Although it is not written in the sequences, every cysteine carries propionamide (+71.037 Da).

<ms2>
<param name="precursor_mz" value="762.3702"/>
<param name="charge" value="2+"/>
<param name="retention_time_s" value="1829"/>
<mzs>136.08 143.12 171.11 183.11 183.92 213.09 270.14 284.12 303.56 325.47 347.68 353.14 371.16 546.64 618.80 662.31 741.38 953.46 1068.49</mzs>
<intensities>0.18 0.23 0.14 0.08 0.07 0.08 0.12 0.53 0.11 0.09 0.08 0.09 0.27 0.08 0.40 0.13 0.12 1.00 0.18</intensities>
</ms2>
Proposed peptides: {"ISSPADPDASGAGPGPK": "90%"}
Modifications: none
Theoretical neutral mass: 1522.7264 Da
Precursor error: -0.3 ppm
Intensity explained: 71%
Bond coverage: 5 of 16
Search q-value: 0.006
Protein's organism: Bos taurus
Neutral mass: 1522.726 Da
Order not fixed by the main ion series: I1-S2, P4-A5, P7-D8, A9-K17
Peak assignments: b2-H2O 183.11 | b3-H2O 270.14 | PAD internal 284.12 | SPAD internal 371.16 | y14++ 618.80 | y15++ 662.31 | y9 741.38 | y11 953.46 | y12 1068.49

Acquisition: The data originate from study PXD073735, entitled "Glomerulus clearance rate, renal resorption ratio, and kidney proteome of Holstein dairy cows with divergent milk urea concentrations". Material from Bos taurus was analysed. Conditions of this sample: strain: German Holstein; material: kidney cortex and medulla; medium: total mixed ration, 15% crude protein. For digestion, trypsin was used. The instrument used was Q Exactive HF.